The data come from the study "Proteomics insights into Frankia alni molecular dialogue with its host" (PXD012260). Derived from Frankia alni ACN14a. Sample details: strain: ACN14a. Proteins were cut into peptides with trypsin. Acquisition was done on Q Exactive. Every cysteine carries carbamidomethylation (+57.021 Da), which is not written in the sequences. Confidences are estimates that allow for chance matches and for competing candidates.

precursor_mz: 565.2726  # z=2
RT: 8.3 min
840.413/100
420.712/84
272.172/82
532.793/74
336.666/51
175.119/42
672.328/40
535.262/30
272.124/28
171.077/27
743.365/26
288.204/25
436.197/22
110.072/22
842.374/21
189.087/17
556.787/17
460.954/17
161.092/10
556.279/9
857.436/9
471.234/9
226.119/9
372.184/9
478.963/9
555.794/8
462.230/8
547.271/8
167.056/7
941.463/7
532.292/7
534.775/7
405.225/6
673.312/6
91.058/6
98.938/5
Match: STTPAHVTCR, probability 0.99
Theoretical neutral mass: 1128.5346 Da
Error: -3.5 ppm
Intensity explained: 62%
Backbone bonds with an ion: 7 of 9
Protein match: Uncharacterized protein (FRAAL6189, Q0RCL2)
Species: Frankia alni
Assignments:
840.413/100 <y7>
420.712/84 <y7^2+>
272.172/82 <?>
532.793/74 <?>
336.666/51 <y5^2+>
175.119/42 <y1>
672.328/40 <y5>
535.262/30 <y4>
272.124/28 <b3-18>
171.077/27 <b2-18>
743.365/26 <y6>
288.204/25 <?>
436.197/22 <y3>
110.072/22 <Imm-H>
842.374/21 <?>
189.087/17 <b2>
556.787/17 <?>
460.954/17 <?>
161.092/10 <a2>
556.279/9 <?>
857.436/9 <?>
471.234/9 <y8^2+>
226.119/9 <?>
372.184/9 <y6^2+>
478.963/9 <?>
555.794/8 <?>
462.230/8 <y8-18^2+>
547.271/8 <?>
167.056/7 <?>
941.463/7 <y8>
532.292/7 <?>
534.775/7 <?>
405.225/6 <internal PAHV>
673.312/6 <?>
91.058/6 <?>
98.938/5 <?>